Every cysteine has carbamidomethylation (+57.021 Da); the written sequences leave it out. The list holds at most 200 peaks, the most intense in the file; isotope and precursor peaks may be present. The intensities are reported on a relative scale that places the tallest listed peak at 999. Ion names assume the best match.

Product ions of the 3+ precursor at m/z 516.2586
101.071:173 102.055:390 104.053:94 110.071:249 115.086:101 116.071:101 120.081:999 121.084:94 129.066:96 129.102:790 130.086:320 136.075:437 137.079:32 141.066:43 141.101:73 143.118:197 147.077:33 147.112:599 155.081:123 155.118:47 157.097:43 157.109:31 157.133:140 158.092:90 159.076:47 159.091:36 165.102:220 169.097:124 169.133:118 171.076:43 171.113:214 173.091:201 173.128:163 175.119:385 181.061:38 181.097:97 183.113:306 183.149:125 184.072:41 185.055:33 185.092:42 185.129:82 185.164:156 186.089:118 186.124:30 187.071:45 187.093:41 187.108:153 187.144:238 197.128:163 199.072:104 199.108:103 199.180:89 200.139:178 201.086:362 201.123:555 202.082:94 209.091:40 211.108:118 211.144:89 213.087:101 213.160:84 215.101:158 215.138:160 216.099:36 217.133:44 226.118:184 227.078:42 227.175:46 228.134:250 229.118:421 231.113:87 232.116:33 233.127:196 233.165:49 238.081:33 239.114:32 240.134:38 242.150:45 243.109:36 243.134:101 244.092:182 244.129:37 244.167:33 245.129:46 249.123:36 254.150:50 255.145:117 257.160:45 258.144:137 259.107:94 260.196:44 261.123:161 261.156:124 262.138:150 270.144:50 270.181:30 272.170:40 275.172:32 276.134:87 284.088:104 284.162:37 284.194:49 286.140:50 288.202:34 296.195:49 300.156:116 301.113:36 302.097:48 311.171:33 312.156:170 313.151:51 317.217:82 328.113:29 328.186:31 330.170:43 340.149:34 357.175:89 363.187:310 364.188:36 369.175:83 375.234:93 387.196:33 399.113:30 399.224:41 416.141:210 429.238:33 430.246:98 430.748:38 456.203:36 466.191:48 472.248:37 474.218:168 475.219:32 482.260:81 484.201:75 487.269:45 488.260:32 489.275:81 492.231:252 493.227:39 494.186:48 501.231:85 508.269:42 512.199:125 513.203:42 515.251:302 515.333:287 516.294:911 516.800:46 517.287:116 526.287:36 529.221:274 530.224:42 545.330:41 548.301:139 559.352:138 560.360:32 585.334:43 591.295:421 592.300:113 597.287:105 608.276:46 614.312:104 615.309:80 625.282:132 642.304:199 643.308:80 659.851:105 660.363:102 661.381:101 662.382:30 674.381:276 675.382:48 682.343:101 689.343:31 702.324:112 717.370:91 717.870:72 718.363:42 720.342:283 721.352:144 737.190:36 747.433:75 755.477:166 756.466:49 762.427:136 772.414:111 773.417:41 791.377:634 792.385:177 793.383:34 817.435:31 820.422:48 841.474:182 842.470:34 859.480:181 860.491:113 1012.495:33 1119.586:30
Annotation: 147.11 = y1 +K; 262.14 = y2 +D; 363.19 = y3 +T; 492.23 = y4 +E; 591.30 = y5 +V; 720.34 = y6 +E; 791.38 = y7 +A; 228.13 = b2 +IN; 357.18 = b3 +E; 529.22 = b5 +GD; 642.30 = b6 +L; 129.10 = y1-H2O; 130.09 = y1-NH3; 244.13 = y2-H2O; 173.09 = y3-H2O^2; 474.22 = y4-H2O; 702.32 = y6-H2O; 211.11 = b2-NH3; 340.15 = b3-NH3; 512.20 = b5-NH3; 625.28 = b6-NH3; 200.14 = a2; 501.23 = a5; 614.31 = a6; 284.09 = internal EGD-H2O; 286.14 = internal GDL; 300.16 = internal AEV; 301.11 = internal NEG; 302.10 = internal EGD; 399.22 = internal GDLI; 416.14 = internal NEGD; 102.06 = E immonium; 364.19 = y3 iso1; 475.22 = y4-H2O iso1; 513.20 = b5-NH3 iso1; 530.22 = b5 iso1; 592.30 = y5 iso1; 643.31 = b6 iso1; 721.35 = y6 iso1; 792.39 = y7 iso1; 793.38 = y7 iso2
Best match: INEGDLIAEVETDK selected as M+1
Confidence: 90%
PTMs: none
Elemental formula: C65H108N16O27
Calculated mass: 1544.7570 Da
Share of listed intensity explained: 31%

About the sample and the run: Organism(s): Homo sapiens. Digestion protease: trypsin. Fragment ions were generated by HCD.